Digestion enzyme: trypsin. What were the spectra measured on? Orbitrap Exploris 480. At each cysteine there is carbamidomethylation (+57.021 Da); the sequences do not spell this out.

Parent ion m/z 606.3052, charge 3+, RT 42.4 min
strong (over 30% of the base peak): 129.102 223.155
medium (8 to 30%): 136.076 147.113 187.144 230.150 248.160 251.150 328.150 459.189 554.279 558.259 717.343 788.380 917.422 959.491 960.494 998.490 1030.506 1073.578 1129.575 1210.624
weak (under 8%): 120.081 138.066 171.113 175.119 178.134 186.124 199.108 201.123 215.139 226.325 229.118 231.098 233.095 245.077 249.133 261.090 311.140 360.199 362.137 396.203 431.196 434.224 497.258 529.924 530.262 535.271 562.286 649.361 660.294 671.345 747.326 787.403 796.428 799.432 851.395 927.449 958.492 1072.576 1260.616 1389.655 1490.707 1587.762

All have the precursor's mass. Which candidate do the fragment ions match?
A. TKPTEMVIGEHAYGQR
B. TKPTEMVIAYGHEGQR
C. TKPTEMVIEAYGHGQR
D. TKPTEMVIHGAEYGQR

Pick C, TKPTEMVIEAYGHGQR.

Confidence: very high
Ions assigned:
y9	1030.51
y8	917.42
y7	788.38
imm(Y)	136.08
y5	554.28
int PTEM	459.19
y6	717.34
int PTE	328.15
b2	230.15
y10	1129.58
int PTEMV	558.26
y1	175.12
y11	1260.62
y12	1389.66
y14	1587.76
y3	360.20
int TEM	362.14
y4	497.26
y13	1490.71
int PTEMVI	671.35
y4^2	249.13
y14^3	529.92
b7	787.40